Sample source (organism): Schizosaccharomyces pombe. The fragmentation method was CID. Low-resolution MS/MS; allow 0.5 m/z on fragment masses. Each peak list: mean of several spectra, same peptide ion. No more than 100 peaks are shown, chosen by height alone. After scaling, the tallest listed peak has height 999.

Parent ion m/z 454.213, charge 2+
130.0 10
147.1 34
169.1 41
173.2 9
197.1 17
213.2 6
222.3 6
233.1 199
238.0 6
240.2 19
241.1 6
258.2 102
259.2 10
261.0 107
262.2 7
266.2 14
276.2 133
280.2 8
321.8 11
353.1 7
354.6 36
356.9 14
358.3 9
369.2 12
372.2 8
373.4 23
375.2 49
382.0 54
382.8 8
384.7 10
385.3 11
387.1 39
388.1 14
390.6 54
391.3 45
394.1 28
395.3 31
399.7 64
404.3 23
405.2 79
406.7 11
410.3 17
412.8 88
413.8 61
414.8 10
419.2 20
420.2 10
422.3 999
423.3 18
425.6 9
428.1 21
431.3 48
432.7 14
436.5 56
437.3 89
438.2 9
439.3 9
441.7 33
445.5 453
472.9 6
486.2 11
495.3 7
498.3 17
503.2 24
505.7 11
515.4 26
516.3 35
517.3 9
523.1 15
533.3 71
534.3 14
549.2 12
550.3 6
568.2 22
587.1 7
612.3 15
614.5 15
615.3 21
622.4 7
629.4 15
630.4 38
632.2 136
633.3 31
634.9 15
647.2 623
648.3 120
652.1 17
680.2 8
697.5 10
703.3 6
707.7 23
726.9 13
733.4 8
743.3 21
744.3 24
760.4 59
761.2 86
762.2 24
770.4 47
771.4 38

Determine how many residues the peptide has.
Number of residues: 7.

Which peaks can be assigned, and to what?
ion	m/z
y1	147.1
a2	233.1
y2-18 or y4-18^2	258.2
b2	261.0
y2	276.2
b3	375.2
y3-18	387.1
y3-18 13C	388.1
y3	405.2
p-18^2	445.5
b4	503.2
y4-17	516.3
y4-17 13C	517.3
y4	533.3
y4 13C	534.3
b5-17	615.3
b5	632.2
b5 13C	633.3
y5	647.2
y5 13C	648.3
b6-17	744.3
y6	760.4
b6	761.2
b6 13C	762.2

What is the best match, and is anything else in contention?
M[Oxidation]LNQEEK
How sure: firm

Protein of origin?
Uncharacterized protein C3B9.05 (SPBC3B9.05, O43034), residues 97 to 103.